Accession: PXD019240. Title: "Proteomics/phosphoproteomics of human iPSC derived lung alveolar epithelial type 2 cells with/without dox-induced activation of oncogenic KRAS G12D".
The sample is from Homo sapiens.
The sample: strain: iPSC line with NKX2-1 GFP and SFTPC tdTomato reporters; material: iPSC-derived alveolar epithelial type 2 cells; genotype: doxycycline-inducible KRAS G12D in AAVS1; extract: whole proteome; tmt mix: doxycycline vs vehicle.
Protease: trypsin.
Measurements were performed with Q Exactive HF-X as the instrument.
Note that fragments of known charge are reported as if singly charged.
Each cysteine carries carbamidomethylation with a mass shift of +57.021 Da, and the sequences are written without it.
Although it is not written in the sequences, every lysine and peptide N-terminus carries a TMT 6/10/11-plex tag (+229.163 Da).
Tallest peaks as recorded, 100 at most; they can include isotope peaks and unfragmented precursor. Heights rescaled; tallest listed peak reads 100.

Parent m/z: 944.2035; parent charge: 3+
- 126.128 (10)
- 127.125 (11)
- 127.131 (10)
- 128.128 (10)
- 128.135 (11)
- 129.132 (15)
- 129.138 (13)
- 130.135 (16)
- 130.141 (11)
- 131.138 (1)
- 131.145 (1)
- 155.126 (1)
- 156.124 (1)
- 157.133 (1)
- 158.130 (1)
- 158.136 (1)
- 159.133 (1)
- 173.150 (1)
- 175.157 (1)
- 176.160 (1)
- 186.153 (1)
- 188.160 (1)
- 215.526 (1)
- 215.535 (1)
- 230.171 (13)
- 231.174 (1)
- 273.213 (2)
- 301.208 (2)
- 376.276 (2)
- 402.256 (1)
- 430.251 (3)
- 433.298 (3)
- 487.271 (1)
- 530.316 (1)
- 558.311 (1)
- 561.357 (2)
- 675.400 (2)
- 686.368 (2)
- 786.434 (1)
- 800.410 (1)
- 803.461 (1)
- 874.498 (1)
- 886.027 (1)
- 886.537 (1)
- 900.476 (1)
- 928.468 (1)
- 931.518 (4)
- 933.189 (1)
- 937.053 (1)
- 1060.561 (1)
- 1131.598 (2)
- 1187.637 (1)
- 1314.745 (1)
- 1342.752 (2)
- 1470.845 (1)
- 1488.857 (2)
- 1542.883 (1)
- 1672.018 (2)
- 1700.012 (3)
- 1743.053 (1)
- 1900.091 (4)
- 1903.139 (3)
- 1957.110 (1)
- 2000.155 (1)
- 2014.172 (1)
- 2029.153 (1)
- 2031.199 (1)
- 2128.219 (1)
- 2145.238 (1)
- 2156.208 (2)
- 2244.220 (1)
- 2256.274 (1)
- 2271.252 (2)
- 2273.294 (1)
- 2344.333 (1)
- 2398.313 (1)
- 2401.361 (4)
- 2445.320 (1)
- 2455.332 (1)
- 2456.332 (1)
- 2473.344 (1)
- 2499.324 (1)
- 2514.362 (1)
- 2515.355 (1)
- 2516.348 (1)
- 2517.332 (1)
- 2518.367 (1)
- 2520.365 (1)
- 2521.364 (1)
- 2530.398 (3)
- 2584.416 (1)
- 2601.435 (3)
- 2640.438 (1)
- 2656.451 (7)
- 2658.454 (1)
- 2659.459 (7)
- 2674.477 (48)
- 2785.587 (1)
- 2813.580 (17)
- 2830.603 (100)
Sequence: AEGAQNQGKKAEGAQNQGK (prob. 0.99)
Mods: only the fixed ones | Monoisotopic mass: 2829.5868 Da | Explained intensity: 72% | Bonds covered: 17 of 18 | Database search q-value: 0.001 | From protein: Ribosome-binding protein 1 (RRBP1, Q9P2E9) | Taxon: Homo sapiens
Assigned peaks:
376.28 → y1
433.30 → y2
561.36 → y3
675.40 → y4
803.46 → y5
874.50 → y6
931.52 → y7
1060.56 → y8
1131.60 → y9
1488.86 → y10
1903.14 → y12
2031.20 → y13
2145.24 → y14
2273.29 → y15
2344.33 → y16
2401.36 → y17
2530.40 → y18
301.21 → b1
430.25 → b2
487.27 → b3
558.31 → b4
686.37 → b5
800.41 → b6
928.47 → b7
1342.75 → b9
1700.01 → b10
886.03 → b11++
1900.09 → b12
1957.11 → b13
2156.21 → b15
2398.31 → b17
2455.33 → b18
786.43 → y5-NH3
1470.85 → y10-H2O
2014.17 → y13-NH3
2128.22 → y14-NH3
2256.27 → y15-NH3
273.21 → a1
402.26 → a2
530.32 → a4
900.48 → a7
1672.02 → a10
2830.60 → prec
230.17 → intact tag
126.13 → tag reporter
127.13 → tag reporter
127.13 → tag reporter
128.13 → tag reporter
128.14 → tag reporter
129.13 → tag reporter
129.14 → tag reporter
130.14 → tag reporter
130.14 → tag reporter
131.14 → tag reporter
131.15 → tag reporter
231.17 → intact tag isotope
2456.33 → b18 isotope